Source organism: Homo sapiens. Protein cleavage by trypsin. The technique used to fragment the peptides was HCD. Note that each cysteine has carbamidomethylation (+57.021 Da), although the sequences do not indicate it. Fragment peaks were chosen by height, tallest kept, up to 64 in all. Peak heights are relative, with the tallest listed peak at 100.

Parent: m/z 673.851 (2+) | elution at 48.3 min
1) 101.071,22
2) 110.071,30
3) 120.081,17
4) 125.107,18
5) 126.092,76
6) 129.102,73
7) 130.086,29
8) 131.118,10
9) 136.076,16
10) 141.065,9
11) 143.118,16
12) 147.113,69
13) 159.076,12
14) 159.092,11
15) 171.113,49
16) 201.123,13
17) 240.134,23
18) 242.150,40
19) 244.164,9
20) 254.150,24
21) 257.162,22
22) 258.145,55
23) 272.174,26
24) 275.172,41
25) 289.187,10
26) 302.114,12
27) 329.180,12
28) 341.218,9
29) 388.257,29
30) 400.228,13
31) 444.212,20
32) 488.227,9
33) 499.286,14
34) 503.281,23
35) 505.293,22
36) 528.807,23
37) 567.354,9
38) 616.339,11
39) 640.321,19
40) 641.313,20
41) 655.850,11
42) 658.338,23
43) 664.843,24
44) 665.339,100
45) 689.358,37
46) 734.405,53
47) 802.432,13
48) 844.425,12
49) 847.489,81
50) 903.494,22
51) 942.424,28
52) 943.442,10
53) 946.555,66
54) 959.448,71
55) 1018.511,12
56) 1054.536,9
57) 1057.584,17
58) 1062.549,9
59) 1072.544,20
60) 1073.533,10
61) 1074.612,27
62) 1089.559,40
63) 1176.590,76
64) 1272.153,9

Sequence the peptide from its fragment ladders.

The precursor is at m/z 673.851, its charge is 2+, and its neutral mass is 1345.687 Da.

For the y series, read from the C-terminus and start from water plus a proton (19.018):
y1 147.113: +128.095 = K
y2 275.172: +128.059 = Q
y3 388.257: +113.085 = L/I
y4 503.281: +115.024 = D
y5 689.358: +186.077 = W
y6 802.432: +113.074 = L/I
y7 903.494: +101.062 = T
y8 1018.511: +115.017 = D
y9 1089.559: +71.048 = A
y10 1176.590: +87.031 = S
From the final y ion to the whole peptide (MH+): 170.10 = maybe A + V, or G + L/I; order not shown

b-ion ladder, read starting at the N-terminus, from a single proton (1.007):
b 171.113: +170.106 = maybe A + V, or G + L/I; order not shown
b 258.145: +87.032 = S
b 329.180: +71.035 = A
b 444.212: +115.032 = D
b 658.338: +214.126 = maybe L/I + T; order not shown
b 844.425: +186.087 = W
b 959.448: +115.023 = D
b 1072.544: +113.096 = L/I
Remaining mass between the last b ion and MH+ - H2O: 256.14 = maybe K + Q; order not shown

What the steps support is (170.106 Da)SADTLWDLQK; they leave the rest open. L is written for L/I.

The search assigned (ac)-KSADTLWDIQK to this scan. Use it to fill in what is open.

170.106 = (ac)-K (calculated 170.106)
Calculated mass 1345.688 Da; observed 1345.687 Da.

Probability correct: 0.99
Assigned peaks:
mz,ion
147.113,y1
275.172,y2
388.257,y3
503.281,y4
689.358,y5
802.432,y6
903.494,y7
1018.511,y8
1089.559,y9
1176.590,y10
171.113,b1
258.145,b2
329.180,b3
444.212,b4
658.338,b6
844.425,b7
959.448,b8
1072.544,b9
129.102,y1-H2O
130.086,y1-NH3
257.162,y2-H2O
240.134,b2-H2O
640.321,b6-H2O
641.313,b6-NH3
942.424,b8-NH3
1054.536,b9-H2O
143.118,a1
664.843,p-H2O(2+)
665.339,p-NH3(2+)
141.065,int. SA-H2O
159.076,int. SA
242.150,int. IQ
302.114,int. WD
101.071,Imm-Q
159.092,Imm-W